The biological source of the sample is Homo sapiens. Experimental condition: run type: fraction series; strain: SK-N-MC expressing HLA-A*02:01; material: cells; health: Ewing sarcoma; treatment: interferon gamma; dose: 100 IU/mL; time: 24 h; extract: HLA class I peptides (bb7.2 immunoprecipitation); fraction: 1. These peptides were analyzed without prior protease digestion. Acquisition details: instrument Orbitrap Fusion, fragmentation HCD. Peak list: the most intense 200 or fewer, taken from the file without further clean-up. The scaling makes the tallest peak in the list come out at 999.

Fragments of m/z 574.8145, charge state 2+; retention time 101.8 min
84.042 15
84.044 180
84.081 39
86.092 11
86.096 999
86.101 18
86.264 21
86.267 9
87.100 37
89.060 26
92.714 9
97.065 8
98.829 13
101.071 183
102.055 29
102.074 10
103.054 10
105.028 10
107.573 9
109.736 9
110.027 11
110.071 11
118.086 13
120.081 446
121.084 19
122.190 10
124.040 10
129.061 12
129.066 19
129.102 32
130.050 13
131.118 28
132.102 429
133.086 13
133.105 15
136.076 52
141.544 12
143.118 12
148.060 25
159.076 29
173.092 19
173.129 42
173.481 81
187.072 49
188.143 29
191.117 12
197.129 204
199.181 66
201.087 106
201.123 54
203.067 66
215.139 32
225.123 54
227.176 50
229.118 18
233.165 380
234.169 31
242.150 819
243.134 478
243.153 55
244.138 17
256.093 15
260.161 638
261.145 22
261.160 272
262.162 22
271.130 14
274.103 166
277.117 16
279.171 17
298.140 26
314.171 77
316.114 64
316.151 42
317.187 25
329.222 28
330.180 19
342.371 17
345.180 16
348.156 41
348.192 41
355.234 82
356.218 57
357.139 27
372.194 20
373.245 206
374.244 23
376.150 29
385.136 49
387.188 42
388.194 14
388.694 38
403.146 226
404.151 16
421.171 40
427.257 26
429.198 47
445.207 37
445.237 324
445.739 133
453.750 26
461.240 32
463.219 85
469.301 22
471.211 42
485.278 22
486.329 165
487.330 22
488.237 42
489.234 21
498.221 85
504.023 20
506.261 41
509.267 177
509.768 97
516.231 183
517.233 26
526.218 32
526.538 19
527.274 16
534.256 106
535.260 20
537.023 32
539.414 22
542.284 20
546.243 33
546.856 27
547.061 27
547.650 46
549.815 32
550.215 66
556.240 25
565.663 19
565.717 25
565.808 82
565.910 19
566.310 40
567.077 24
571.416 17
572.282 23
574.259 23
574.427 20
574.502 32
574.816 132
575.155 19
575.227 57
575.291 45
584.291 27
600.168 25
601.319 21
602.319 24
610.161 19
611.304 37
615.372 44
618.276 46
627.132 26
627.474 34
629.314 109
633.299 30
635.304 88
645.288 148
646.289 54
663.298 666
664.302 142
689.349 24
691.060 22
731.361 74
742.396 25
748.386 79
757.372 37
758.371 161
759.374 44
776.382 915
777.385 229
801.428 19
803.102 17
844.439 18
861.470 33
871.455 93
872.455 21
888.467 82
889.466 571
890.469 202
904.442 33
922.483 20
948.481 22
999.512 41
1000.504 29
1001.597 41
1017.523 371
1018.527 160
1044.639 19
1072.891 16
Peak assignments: 132.10 y1 +L, 260.16 y2 +Q, 373.25 y3 +I, 486.33 y4 +I, 615.37 y5 +E, 801.43 y7 +DA, 888.47 y8 +S, 261.16 b2 +FL, 348.19 b3 +S, 463.22 b4 +D, 534.26 b5 +A, 663.30 b6 +E, 776.38 b7 +I, 889.47 b8 +I, 1017.52 b9 +Q, 242.15 y2-H2O, 243.13 y2-NH3, 355.23 y3-H2O, 356.22 y3-NH3, 469.30 y4-NH3, 330.18 b3-H2O, 445.21 b4-H2O, 645.29 b6-H2O, 758.37 b7-H2O, 871.46 b8-H2O, 999.51 b9-H2O, 233.17 a2, 506.26 a5, 635.30 a6, 748.39 a7, 861.47 a8, 565.81 parent-H2O^2+, 574.82 parent^2+, 159.08 int(DA-CO), 173.09 int(AE-CO), 173.13 int(LS-CO), 187.07 int(DA), 199.18 int(II-CO), 201.09 int(AE), 201.12 int(LS), 203.07 int(SD), 227.18 int(II), 256.09 int(SDA-H2O), 274.10 int(SDA), 298.14 int(LSD-H2O), 314.17 int(AEI), 316.11 int(DAE), 316.15 int(LSD), 387.19 int(LSDA), 403.15 int(SDAE), 427.26 int(AEII), 429.20 int(DAEI), 84.04 E-H2O immonium, 86.10 L/I immonium, 101.07 Q immonium, 102.06 E immonium, 120.08 F immonium, 102.07 Q immonium M+1, 121.08 F immonium M+1, 133.11 y1 M+1, 234.17 a2 M+1, 243.15 y2-H2O M+1, 244.14 y2-NH3 M+1, 262.16 b2 M+1, 374.24 y3 M+1, 388.19 int(LSDA) M+1, 404.15 int(SDAE) M+1, 487.33 y4 M+1, 535.26 b5 M+1, 566.31 parent-H2O^2+ M+1, 646.29 b6-H2O M+1, 664.30 b6 M+1, 759.37 b7-H2O M+1, 777.39 b7 M+1, 872.46 b8-H2O M+1, 890.47 b8 M+1, 1018.53 b9 M+1
Interpretation: FLSDAEIIQL
P(correct): 99%
Modified residues: none; Error: +1.7 ppm; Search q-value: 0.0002; Protein match: 3-hydroxy-3-methylglutaryl-coenzyme A reductase (HMGCR, P04035); Taxon: Homo sapiens; Neutral mass: 1147.614 Da; Stretches of unproven order: F1-L2